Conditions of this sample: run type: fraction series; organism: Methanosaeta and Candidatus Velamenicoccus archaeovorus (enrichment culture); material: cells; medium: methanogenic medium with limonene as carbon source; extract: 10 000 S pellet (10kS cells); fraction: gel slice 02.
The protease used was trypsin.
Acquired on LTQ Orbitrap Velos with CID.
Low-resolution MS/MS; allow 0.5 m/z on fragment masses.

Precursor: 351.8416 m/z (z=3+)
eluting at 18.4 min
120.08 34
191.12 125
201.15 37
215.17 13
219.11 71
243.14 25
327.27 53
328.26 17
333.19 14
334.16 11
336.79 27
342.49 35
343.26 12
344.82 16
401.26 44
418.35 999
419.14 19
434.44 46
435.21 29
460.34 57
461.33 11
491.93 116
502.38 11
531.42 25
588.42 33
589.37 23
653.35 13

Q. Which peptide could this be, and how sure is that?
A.
* AFYRDPER	near certain

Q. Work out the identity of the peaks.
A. 418.35 = y6++ | 191.12 = a2 | 491.93 = y7++ | 219.11 = b2 | 327.27 = b5++ | 401.26 = y3 | 120.08 = imm F | 336.79 = y5++ | 653.35 = b5

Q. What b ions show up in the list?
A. b2 and b5.